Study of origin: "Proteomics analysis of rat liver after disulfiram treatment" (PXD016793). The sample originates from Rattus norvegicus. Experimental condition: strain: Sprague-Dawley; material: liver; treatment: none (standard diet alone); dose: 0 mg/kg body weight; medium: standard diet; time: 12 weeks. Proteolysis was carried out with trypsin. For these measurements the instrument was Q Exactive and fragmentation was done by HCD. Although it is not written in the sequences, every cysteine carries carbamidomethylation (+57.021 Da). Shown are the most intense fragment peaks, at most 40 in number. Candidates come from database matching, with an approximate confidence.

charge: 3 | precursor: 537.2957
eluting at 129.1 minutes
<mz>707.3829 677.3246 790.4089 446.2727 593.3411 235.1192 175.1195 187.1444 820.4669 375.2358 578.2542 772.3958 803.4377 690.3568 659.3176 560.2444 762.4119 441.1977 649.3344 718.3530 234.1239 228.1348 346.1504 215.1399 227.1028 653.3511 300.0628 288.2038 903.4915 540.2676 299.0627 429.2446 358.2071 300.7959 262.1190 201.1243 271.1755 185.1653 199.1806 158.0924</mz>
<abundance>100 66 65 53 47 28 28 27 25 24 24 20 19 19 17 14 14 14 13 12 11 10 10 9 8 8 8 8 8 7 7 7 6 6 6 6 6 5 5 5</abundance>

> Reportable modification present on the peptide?
Modifications to report: none.

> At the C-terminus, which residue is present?
Arginine, R.

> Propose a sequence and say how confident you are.
HPEVDVLINFASLR
ID confidence: 99%
Also possible: none close

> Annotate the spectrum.
158.0924 = y1-NH3 | 175.1195 = y1 | 201.1243 = internal SL | 227.1028 = internal PE | 228.1348 = internal IN | 234.1239 = internal NF-CO | 235.1192 = b2 | 262.1190 = internal NF | 271.1755 = y2-NH3 | 288.2038 = y2 | 346.1504 = b3-H2O | 358.2071 = y3-NH3 | 375.2358 = y3 | 429.2446 = y4-NH3 | 441.1977 = internal PEVD | 446.2727 = y4 | 540.2676 = internal PEVDV | 560.2444 = b5-H2O | 578.2542 = b5 | 593.3411 = y5 | 649.3344 = a6 | 653.3511 = internal PEVDVL | 659.3176 = b6-H2O | 677.3246 = b6 | 690.3568 = y6-NH3 | 707.3829 = y6 | 762.4119 = a7 | 772.3958 = b7-H2O | 790.4089 = b7 | 803.4377 = y7-NH3 | 820.4669 = y7 | 903.4915 = b8

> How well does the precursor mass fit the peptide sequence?
theoretical_mz=537.2947; error=+1.8 ppm.

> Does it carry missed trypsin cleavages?
The peptide contains none.

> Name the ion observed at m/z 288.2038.
That peak, m/z 288.2038, is y2: the last 2 residues (LR), charge 1+.

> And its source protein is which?
ATP-citrate synthase (Acly, P16638), residues 562 to 575.